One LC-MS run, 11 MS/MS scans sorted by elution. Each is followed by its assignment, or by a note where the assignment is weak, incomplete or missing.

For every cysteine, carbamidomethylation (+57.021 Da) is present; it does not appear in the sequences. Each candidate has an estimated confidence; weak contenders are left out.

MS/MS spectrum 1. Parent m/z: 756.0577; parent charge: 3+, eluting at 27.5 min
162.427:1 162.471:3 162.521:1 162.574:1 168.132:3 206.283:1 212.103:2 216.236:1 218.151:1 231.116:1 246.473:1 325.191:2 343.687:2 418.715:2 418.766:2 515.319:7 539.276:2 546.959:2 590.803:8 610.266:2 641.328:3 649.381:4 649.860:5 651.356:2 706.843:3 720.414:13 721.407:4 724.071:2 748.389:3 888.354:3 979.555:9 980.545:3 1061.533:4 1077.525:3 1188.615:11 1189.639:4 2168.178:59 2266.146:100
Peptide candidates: {"LREHIAPEDKPAQVS(ph)PTVAK": "probable"}
Elemental formula: C96H161N28O33P | Intensity explained: 57% | Residues the ladder does not order: L1-I5, P7-D9, P11-S15, P16-V18, A19-K20
Peak identities:
ion	m/z
precursor	2266.15
b6	720.41
y11-NH3	1188.62
y10-H3PO4	979.56
y5	515.32
b5	649.38
b10	1189.64
b9	1061.53
y10	1077.53
b5^2	325.19
y10^2	539.28
y2	218.15

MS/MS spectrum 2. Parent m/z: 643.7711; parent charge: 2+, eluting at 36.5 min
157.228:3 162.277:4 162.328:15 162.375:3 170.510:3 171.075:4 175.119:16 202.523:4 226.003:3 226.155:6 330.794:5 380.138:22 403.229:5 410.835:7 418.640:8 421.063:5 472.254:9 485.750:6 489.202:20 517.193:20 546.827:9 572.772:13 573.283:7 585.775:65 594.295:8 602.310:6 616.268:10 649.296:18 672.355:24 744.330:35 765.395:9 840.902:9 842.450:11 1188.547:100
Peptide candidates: {"(pyro)-QMHHVTS(ph)LDR": "probable", "(pyro)-QMHHVT(ph)SLDR": "outside chance"}
Elemental formula: C50H80N17O19PS | Intensity explained: 21% | Residues the ladder does not order: Q1-H3, T6-S7, L8-D9
Peak identities (first sequence):
ion	m/z
b3	380.14
b4	517.19
a4	489.20
y1	175.12
b5	616.27
y4-H3PO4	472.25
y3	403.23

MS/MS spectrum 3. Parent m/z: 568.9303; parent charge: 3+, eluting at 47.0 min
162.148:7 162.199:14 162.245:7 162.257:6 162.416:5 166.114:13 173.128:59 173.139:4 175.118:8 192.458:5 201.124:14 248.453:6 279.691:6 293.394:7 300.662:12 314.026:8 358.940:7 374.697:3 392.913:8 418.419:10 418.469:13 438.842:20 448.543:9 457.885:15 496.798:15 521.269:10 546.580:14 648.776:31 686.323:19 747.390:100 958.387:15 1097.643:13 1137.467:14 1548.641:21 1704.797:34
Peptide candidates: {"SLSS(ph)PKYDFPGDRR": "favoured", "SLS(ph)SPKYDFPGDRR": "outside chance"}
Peak identities (first sequence):
ion	m/z
y6	747.39
a2	173.13
b8	958.39
b2	201.12
y2^2	166.11
y5^2	300.66
y1	175.12

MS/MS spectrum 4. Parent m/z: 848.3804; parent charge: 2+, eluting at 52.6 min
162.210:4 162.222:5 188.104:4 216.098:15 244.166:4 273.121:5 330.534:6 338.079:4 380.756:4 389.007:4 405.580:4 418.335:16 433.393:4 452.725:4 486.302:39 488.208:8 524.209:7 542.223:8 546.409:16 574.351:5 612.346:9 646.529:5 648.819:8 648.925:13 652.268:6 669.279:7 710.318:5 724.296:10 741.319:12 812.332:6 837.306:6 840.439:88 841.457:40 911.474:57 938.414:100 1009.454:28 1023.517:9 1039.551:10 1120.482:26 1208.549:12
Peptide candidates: {"NTGNTAQAPMGS(ph)PLTR": "secure"}
Elemental formula: C65H111N22O27PS | Intensity explained: 67% | Residues the ladder does not order: N1-T2, N4-T5, A6-Q7, P9-M10, G11-S12, P13-R16
Peak identities:
ion	m/z
y8	938.41
y8-H3PO4	840.44
y9-H3PO4	911.47
y4	486.30
y9	1009.45
y10-NH3	1120.48
b2	216.10
y11	1208.55
b8-NH3	741.32
y6-H3PO4	612.35
b6-NH3	542.22
b5	488.21
y6	710.32
b3	273.12
a2	188.10

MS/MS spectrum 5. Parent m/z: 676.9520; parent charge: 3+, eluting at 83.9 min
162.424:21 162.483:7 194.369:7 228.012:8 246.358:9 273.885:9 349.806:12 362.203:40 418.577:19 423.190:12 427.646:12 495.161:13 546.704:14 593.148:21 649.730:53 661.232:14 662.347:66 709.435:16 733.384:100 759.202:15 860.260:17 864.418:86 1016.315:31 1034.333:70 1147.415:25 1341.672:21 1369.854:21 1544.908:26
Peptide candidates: {"(ac)-MDHS(ph)PSTSSLMASNVTNK": "probable"}
Elemental formula: C78H130N23O34PS2 | Intensity explained: 57% | Residues the ladder does not order: M1-S4, P5-L10, S13-V15, T16-K18
Peak identities:
ion	m/z
y7	733.38
y8	864.42
b9-H2O	1034.33
y6	662.35
y3	362.20
b10-H2O	1147.42
b4	593.15
b7-H2O	860.26
b4-H3PO4	495.16

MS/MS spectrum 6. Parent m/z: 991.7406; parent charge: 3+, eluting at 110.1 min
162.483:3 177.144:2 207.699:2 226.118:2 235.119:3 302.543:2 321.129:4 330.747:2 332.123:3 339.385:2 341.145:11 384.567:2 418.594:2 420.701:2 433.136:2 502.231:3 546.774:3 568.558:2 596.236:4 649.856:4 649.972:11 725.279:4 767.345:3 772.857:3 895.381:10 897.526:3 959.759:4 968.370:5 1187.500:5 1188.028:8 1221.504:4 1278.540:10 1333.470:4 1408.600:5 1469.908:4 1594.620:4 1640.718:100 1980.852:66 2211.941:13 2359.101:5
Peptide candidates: {"GLS(ph)FDYTEPQDPHQGGPVGWECSSDK": "probable"}
Elemental formula: C125H178N33O48PS | Intensity explained: 69% | Residues the ladder does not order: G1-D5, Y6-E8, P9-D11, P12-Q14, G16-V18, G19-W20, C22-K26
Peak identities:
ion	m/z
y15	1640.72
y18	1980.85
internal PQD	341.15
b8-H3PO4	895.38
y12	1278.54
y8	968.37
y21^2	1187.50
y11	1221.50
y6	725.28
y5	596.24
internal PH	235.12
b5-H3PO4	502.23
internal PQ	226.12

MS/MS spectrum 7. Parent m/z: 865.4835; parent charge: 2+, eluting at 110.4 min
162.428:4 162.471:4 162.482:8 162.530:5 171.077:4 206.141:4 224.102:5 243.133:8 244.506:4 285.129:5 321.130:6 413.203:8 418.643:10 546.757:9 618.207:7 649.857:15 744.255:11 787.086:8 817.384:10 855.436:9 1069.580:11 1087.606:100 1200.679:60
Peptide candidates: {"LESTVLPILEAQTTSK": "uncertain"}
Peak identities:
ion	m/z
y10	1087.61
y11	1200.68
y10-H2O	1069.58
b2	243.13
b4-H2O	413.20

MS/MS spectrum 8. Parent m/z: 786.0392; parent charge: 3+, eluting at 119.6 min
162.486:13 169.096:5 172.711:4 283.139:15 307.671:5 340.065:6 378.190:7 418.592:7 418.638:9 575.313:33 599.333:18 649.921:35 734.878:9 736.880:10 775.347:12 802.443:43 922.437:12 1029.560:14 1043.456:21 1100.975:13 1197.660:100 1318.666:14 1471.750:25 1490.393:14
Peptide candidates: {"TRT(ph)PAS(ph)VNATPANINIADLTR": "uncertain", "T(ph)RT(ph)PASVNATPANINIADLTR": "outside chance", "T(ph)RTPAS(ph)VNATPANINIADLTR": "outside chance", "TRT(ph)PASVNAT(ph)PANINIADLTR": "outside chance"}
Peak identities (first sequence):
ion	m/z
y11	1197.66
y7	802.44
y5	575.31
y11^2	599.33
internal PAN	283.14
y9	1029.56
b7-H3PO4	775.35
internal PA	169.10

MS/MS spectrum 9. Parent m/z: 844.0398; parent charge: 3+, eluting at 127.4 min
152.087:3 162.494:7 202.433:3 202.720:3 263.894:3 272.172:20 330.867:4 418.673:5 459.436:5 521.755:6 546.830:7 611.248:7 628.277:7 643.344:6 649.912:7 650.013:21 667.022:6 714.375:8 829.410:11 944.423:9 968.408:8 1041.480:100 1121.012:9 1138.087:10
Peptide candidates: {"EGNPMVAGFQDDLDPDDAELEPR": "probable"}
Elemental formula: C106H160N28O42S | Intensity explained: 61% | Residues the ladder does not order: E1-V6, A7-D14, E19-E21, P22-R23
Peak identities:
ion	m/z
y9	1041.48
y2	272.17
y7	829.41
y8	944.42
y6	714.38
b6	628.28
b6-NH3	611.25
y5	643.34

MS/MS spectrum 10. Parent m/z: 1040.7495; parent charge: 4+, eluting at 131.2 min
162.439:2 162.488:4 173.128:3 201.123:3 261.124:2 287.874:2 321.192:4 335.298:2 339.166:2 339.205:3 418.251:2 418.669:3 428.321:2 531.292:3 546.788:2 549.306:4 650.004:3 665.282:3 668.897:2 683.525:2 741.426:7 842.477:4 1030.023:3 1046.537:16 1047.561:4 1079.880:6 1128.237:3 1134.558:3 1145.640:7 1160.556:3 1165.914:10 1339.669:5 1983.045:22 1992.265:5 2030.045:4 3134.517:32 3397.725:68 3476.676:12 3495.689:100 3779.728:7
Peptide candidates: {"TVS(ph)SPIPYTPSPSSSRPIS(ph)PGLSYASHTVGFTPPATLSR": "outside chance", "TVS(ph)SPIPYTPS(ph)PSSSRPISPGLSYASHTVGFTPPATLSR": "outside chance", "TVS(ph)SPIPYT(ph)PSPSSSRPISPGLSYASHTVGFTPPATLSR": "outside chance"}
Peak identities (first sequence):
ion	m/z
y33	3495.69
y33-H3PO4	3397.73
y30	3134.52
y33^3	1165.91
y11	1145.64
y7	741.43
y8	842.48
a2	173.13
y20^2	1030.02
b6	665.28
b2	201.12
internal PY	261.12

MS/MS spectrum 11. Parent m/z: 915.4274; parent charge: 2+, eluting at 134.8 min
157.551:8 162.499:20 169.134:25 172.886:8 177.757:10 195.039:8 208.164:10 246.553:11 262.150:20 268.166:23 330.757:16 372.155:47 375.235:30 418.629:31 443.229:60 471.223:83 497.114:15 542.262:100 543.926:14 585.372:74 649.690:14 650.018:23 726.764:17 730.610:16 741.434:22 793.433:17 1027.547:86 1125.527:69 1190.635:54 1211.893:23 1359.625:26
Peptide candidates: {"(pyro)-QYPVAYGTQSS(ph)PILSR": "favoured", "(pyro)-QYPVAYGTQS(ph)SPILSR": "outside chance"}
Peak identities (first sequence):
ion	m/z
b5	542.26
y10-H3PO4	1027.55
b4	471.22
y5	585.37
y10	1125.53
a4	443.23
b3	372.16
y3	375.24
y12	1359.63
internal PVA	268.17
y7-H3PO4	741.43
y2	262.15

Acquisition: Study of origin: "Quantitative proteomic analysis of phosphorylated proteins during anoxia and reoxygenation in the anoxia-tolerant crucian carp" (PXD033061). The sample is from Carassius carassius. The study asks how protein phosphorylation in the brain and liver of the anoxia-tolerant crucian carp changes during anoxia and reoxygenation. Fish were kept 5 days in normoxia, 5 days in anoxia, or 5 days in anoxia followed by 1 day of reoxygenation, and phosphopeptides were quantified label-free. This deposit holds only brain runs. The sample: material: brain; extract: phosphopeptides (TiO2 enrichment). Digestion of the proteins employed trypsin. The mass spectrometer used for acquisition was Q Exactive.